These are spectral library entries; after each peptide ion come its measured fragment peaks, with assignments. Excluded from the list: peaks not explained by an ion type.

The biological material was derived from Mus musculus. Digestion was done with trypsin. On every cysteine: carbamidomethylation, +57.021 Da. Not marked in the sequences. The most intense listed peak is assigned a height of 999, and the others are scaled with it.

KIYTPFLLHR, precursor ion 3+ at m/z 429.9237
101.108 34 a1
110.072 202 immonium H
112.087 35 immonium R-NH3
120.081 686 immonium F
136.076 279 immonium Y
156.592 73 y2++
158.093 52 y1-NH3
171.113 35 TP-CO internal
175.119 676 y1
199.107 42 TP internal
199.180 104 LL-CO internal
213.134 96 y3++
214.192 36 a2
217.134 147 PF-CO internal
224.175 42 b2-H2O
225.160 61 b2-NH3
227.175 49 LL internal
237.123 131 YT-CO internal
242.186 32 b2
245.128 145 PF internal
249.159 155 IY-CO internal
251.150 92 LH internal
265.118 76 YT internal
269.676 54 y4++
277.156 95 IY internal
294.167 43 y2-H2O
295.150 99 y2-NH3
312.177 536 y2
346.176 34 TPF internal
358.214 83 PFL internal
364.235 33 LLH internal
388.226 44 b3-NH3
391.737 378 y6++
405.252 66 b3
408.236 61 y3-NH3
425.262 999 y3
433.256 28 y7-H2O++
442.260 65 y7++
478.303 72 a4
488.286 267 b4-H2O
489.272 175 b4-NH3
506.297 459 b4
509.238 30 YTPF internal
514.786 29 y8-H2O++
521.320 46 y4-NH3
538.346 926 y4
585.342 43 b5-H2O
603.350 90 b5
685.414 359 y5
722.426 45 a6
732.407 67 b6-H2O
733.394 63 b6-NH3
750.417 179 b6
782.466 448 y6
863.509 50 b7
883.513 97 y7
Confidence: secure

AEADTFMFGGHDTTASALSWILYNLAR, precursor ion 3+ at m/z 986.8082
102.055 65 immonium E
110.071 38 immonium H
120.081 145 immonium F
136.076 63 immonium Y
159.076 50 AS internal
159.091 335 immonium W
173.092 199 a2
175.119 269 y1
185.127 43 AL internal
201.087 384 b2
201.122 76 LS internal
217.081 37 DT internal
246.124 47 SW-CO internal
246.155 145 y2
249.123 32 TF internal
270.108 43 ADT-H2O internal
272.125 88 b3
272.174 70 WI-CO internal
274.118 113 SW internal
288.118 69 ADT internal
300.169 39 WI internal
359.237 101 y3
387.151 85 b4
387.203 63 LSW internal
456.256 35 y4-NH3
473.282 265 y4
488.199 61 b5
500.285 34 LSWI internal
635.261 49 b6
636.346 796 y5
640.260 34 b12++
732.296 59 b14-H2O++
741.301 33 b14++
748.301 42 b7-H2O
749.430 999 y6
766.308 48 b7
767.819 39 b15-H2O++
776.817 38 b15++
811.331 151 b16-H2O++
820.338 56 b16++
846.855 51 b17-H2O++
862.513 777 y7
946.910 58 b19-H2O++
1039.957 43 b20-H2O++
1048.594 548 y8
1097.047 33 y20++
1135.625 834 y9
1236.117 36 y22++
1248.704 267 y10
1319.744 82 y11
1406.787 116 y12
1477.818 46 y13
1552.628 63 b15
1621.665 41 b16-H2O
1639.646 38 b16
1692.704 46 b17-H2O
1710.717 57 b17
1892.805 35 b19-H2O
Confidence: secure

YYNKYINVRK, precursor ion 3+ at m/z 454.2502
112.087 25 immonium R-NH3
129.102 358 y1-H2O
130.086 113 y1-NH3
136.076 999 immonium Y
147.113 182 y1
299.138 104 a2
388.231 22 y6-NH3++
402.280 27 y3
460.781 32 y7++
516.324 104 y4
517.811 86 y8++
552.247 24 b4-NH3
590.820 23 y9-NH3++
599.345 85 y9++
629.410 88 y5
792.474 156 y6
Confidence: secure

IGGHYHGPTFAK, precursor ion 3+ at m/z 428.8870
110.072 394 immonium H
120.081 340 immonium F
129.102 999 y1-H2O
130.086 335 y1-NH3
136.076 614 immonium Y
143.117 112 a2
147.113 448 y1
171.113 83 b2
200.139 59 a3
201.123 82 y2-NH3
218.150 144 y2
252.109 261 GGH internal
365.217 63 y3
379.206 59 y7++
391.193 62 y11+++
415.172 78 GGHY internal
451.717 52 b9-H2O++
529.263 112 y9++
557.772 52 y10++
563.314 95 y5
577.284 61 y11-H2O++
586.283 430 y11++
620.341 210 y6
739.388 83 y7-H2O
757.400 301 y7
920.460 138 y8
Confidence: secure